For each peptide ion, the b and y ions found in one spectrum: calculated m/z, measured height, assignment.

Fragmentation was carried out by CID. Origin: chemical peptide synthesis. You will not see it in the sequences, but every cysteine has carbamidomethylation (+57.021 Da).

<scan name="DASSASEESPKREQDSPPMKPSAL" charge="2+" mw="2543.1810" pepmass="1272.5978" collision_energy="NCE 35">
<productMz>387.224 515.319 743.412 777.290 840.465 864.322 884.457 927.497 948.978 949.922 1013.499 1015.442 1042.524 1057.015 1079.490 1089.469 1092.534 1128.016 1136.050 1170.582 1171.532 1179.566 1207.050 1215.084 1245.571 1299.625 1374.613 1455.726 1502.672 1583.821 1617.699 1680.874 1704.731 1767.906 1801.783</productMz>
<int>1 6 7 1 32 3 8 68 4 6 3 7 2 2 71 1 2 2 4 3 5 6 23 58 3 2 6 4 17 2 100 6 23 5 3</int>
<annotation>"y4" "y5" "y7" "b8" "y8" "b9" "y16++" "y9" "y17++" "b18++" "y18++" "b19++" "y10" "y19++" "b20++" "b11" "y20++" "b21++" "y21++" "y11" "b22++" "y22++" "b23++" "y23++" "b12" "y12" "b13" "y13" "b14" "y14" "b15" "y15" "b16" "y16" "b17"</annotation>
</scan>

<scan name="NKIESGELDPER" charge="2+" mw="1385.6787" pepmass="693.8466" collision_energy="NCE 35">
<productMz>243.145 304.162 356.229 401.214 451.714 485.272 516.241 572.304 572.778 629.325 636.825 758.368 815.389 871.452 902.421 986.479 1031.464 1144.548 1212.574</productMz>
<int>8 2 21 100 1 10 10 8 1 32 18 11 18 10 39 95 71 51 8</int>
<annotation>"b2" "y2" "b3" "y3" "y8++" "b4" "y4" "b5" "y10++" "y5" "y11++" "y6" "y7" "b8" "y8" "b9" "y9" "y10" "b11"</annotation>
</scan>

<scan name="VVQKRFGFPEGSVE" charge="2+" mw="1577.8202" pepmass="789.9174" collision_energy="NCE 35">
<productMz>327.203 334.161 391.182 455.298 530.309 562.772 594.830 611.399 617.278 623.341 626.820 666.857 690.849 716.391 740.383 758.467 764.346 815.489 821.368 962.557 968.436 1059.610 1124.537 1188.652 1252.632 1332.706 1380.691</productMz>
<int>5 4 4 4 13 4 16 22 96 11 7 24 33 82 18 55 18 15 5 100 9 4 18 9 9 2 4</int>
<annotation>"b3" "y3" "y4" "b4" "b9++" "y10++" "b10++" "b5" "y6" "b11++" "y11++" "b12++" "y12++" "b13++" "y13++" "b6" "y7" "b7" "y8" "b8" "y9" "b9" "y10" "b10" "y11" "b12" "y12"</annotation>
</scan>

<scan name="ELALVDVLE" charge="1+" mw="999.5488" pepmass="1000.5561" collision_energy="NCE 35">
<productMz>314.171 427.255 475.240 526.324 574.308 641.350 687.392 740.419 758.429 853.503</productMz>
<int>3 3 2 13 4 35 2 100 2 71</int>
<annotation>"b3" "b4" "y4" "b5" "y5" "b6" "y6" "b7" "y7" "b8"</annotation>
</scan>